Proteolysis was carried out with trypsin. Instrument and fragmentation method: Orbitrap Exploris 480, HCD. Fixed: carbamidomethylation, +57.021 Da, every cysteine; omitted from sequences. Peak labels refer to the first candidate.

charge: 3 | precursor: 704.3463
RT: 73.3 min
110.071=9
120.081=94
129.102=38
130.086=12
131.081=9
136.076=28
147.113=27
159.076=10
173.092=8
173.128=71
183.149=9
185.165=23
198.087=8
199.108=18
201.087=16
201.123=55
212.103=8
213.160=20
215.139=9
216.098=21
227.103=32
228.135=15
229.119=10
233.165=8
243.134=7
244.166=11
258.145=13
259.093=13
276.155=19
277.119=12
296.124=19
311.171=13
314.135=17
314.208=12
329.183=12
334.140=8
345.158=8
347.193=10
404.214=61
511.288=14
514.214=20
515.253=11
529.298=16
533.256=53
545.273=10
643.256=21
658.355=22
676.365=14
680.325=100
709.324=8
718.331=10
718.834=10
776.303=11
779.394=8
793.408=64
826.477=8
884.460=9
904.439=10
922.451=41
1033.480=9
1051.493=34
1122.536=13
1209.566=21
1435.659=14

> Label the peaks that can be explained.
{"147.11": "y1 +K", "276.16": "y2 +E", "347.19": "y3 +A", "404.21": "y4 +G", "533.26": "y5 +E", "680.33": "y6 +F", "793.41": "y7 +L", "922.45": "y8 +E", "1051.49": "y9 +E", "1122.54": "y10 +A", "1209.57": "y11 +S", "1435.66": "y13 +PE", "718.33": "y13²⁺", "201.12": "b2 +SL", "314.21": "b3 +I", "529.30": "b5 +NT", "676.37": "b6 +F", "129.10": "y1-H2O", "130.09": "y1-NH3", "258.15": "y2-H2O", "329.18": "y3-H2O", "904.44": "y8-H2O", "1033.48": "y9-H2O", "709.32": "y13-H2O²⁺", "511.29": "b5-H2O", "658.36": "b6-H2O", "173.13": "a2", "131.08": "int. SA-CO", "159.08": "int. SA", "173.09": "int. AE-CO", "198.09": "int. NT-H2O", "199.11": "int. PE-CO", "201.09": "int. AE", "215.14": "int. EL-CO", "216.10": "int. NT", "227.10": "int. PE", "228.14": "int. IN", "243.13": "int. EL", "259.09": "int. EE", "277.12": "int. FE", "296.12": "int. PES-H2O", "314.14": "int. PES", "334.14": "int. FEG", "514.21": "int. PESAE", "643.26": "int. PESAEE", "120.08": "immonium F", "718.83": "y13²⁺ iso1"}

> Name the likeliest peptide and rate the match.
1. SLINTFPESAEELFEGAEK (confidence 99%)

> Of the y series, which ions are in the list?
y1, y2, y3, y4, y5, y6, y7, y8, y9, y10, y11 and y13.